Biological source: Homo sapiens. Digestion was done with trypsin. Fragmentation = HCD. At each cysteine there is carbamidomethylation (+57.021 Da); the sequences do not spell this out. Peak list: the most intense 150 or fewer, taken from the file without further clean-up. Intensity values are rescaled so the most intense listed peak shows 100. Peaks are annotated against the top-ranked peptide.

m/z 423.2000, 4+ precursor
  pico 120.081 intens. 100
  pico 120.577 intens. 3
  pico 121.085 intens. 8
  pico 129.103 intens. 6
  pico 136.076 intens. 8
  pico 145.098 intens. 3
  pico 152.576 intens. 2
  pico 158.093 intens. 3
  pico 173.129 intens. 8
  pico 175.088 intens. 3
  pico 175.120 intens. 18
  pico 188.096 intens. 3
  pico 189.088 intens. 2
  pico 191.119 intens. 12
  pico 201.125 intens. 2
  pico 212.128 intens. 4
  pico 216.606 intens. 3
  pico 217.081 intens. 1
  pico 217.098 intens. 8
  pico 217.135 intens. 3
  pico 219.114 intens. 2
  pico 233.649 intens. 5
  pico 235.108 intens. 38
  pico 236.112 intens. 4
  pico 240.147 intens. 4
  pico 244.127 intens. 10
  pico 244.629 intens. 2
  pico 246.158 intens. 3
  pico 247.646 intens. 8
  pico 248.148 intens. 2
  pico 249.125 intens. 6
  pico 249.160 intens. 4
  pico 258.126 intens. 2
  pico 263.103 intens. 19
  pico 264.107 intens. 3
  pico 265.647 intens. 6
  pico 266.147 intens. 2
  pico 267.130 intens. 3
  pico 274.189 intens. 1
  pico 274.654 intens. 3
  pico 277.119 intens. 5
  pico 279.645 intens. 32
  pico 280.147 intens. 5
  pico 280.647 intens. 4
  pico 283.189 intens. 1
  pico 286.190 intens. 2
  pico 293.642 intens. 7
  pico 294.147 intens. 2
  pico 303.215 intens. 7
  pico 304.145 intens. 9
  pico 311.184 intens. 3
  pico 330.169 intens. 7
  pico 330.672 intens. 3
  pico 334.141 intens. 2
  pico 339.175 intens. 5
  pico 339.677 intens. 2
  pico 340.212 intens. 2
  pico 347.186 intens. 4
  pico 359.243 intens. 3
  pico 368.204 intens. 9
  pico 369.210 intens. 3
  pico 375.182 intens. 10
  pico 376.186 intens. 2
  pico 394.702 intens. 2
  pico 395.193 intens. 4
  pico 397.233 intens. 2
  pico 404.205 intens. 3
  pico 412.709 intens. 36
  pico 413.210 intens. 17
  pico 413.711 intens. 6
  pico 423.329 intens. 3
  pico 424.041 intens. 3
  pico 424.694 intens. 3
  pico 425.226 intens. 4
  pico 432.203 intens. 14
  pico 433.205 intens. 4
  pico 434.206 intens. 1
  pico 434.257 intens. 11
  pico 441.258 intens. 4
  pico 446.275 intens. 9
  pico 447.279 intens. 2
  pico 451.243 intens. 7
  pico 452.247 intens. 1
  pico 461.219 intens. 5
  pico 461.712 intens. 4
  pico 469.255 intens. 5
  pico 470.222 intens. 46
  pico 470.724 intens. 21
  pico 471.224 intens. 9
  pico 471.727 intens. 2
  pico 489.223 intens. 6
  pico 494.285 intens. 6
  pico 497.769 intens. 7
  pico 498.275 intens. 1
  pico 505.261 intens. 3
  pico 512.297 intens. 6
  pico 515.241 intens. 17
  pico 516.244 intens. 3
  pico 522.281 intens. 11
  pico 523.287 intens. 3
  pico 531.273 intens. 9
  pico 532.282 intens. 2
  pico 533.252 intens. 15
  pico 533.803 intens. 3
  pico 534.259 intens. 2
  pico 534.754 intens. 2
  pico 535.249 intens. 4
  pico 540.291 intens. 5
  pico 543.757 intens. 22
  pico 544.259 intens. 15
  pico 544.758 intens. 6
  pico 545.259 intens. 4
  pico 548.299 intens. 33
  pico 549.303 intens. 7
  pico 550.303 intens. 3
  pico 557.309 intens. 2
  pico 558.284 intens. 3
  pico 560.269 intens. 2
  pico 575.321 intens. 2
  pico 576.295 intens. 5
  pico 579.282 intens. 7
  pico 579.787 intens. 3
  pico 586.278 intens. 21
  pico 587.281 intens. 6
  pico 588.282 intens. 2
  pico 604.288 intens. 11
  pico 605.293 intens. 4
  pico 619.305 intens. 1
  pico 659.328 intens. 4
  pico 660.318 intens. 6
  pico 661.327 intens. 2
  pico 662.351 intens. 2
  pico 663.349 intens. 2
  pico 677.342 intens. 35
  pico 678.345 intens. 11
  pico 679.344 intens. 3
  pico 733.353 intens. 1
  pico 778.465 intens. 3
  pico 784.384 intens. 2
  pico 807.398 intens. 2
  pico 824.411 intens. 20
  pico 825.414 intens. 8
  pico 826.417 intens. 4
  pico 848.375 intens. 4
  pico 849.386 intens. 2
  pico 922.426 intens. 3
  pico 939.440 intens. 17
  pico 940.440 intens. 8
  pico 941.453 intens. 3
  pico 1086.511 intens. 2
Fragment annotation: 120.081 Imm-F, 121.085 Imm-F isotope, 152.576 b2^2, 158.093 y1-17, 175.120 y1, 188.096 b3^2, 191.119 int(AF-28), 216.606 b4^2, 219.114 int(AF), 235.108 int(FD-28), 236.112 int(FD-28) isotope, 240.147 b2-64, 249.125 int(FE-28), 258.126 b5-18^2, 263.103 int(FD), 264.107 int(FD) isotope, 267.130 b5^2, 274.654 y4^2, 277.119 int(FE), 286.190 y2-17, 293.642 b6-18^2, 294.147 b6-18^2 isotope, 303.215 y2, 304.145 b2, 311.184 b3-64, 330.169 y5-18^2, 330.672 y5-18^2 isotope, 334.141 int(AFD), 339.175 y5^2, 339.677 y5^2 isotope, 347.186 a3, 368.204 b4-64, 369.210 b4-64 isotope, 375.182 b3, 376.186 b3 isotope, 412.709 y6^2, 413.210 y6^2 isotope, 413.711 y6^2 2nd isotope, 432.203 b4, 433.205 b4 isotope, 434.206 b4 2nd isotope, 434.257 y3, 461.219 y7-18^2, 461.712 y7-17^2, 469.255 b5-64, 470.222 y7^2, 470.724 y7^2 isotope, 471.224 y7^2 2nd isotope, 471.727 y7^2 3rd isotope, 515.241 b5-18, 516.244 b5-18 isotope, 531.273 y4-17, 532.282 y4-17 isotope, 533.252 b5, 534.259 b5 isotope, 534.754 y8-18^2, 535.249 y8-17^2, 540.291 b6-64, 543.757 y8^2, 544.259 y8^2 isotope, 544.758 y8^2 2nd isotope, 545.259 y8^2 3rd isotope, 548.299 y4, 549.303 y4 isotope, 550.303 y4 2nd isotope, 576.295 a6, 579.282 y9^2, 579.787 y9^2 isotope, 586.278 b6-18, 587.281 b6-18 isotope, 588.282 b6-18 2nd isotope, 604.288 b6, 605.293 b6 isotope, 659.328 y5-18, 660.318 y5-17, 661.327 y5-17 isotope, 677.342 y5, 678.345 y5 isotope, 679.344 y5 2nd isotope, 733.353 b7-18, 824.411 y6, 825.414 y6 isotope, 826.417 y6 2nd isotope, 848.375 b8-18, 939.440 y7, 940.440 y7 isotope, 1086.511 y8
Assignment: RM[Oxidation]AGTAFDFENMKR [probable, 90%]
Chemical formula: C71H112N22O22S2 | Calculated mass: 1688.7763 Da | Intensity explained: 76% | Cleavages seen: 12 of 13 | Source protein: Rab GDP dissociation inhibitor alpha (GDI1, P31150) | Position in protein: 423-436 | Taxon: Homo sapiens | Neutral mass: 1688.771 Da | Residues whose order the peaks leave open: R1-M2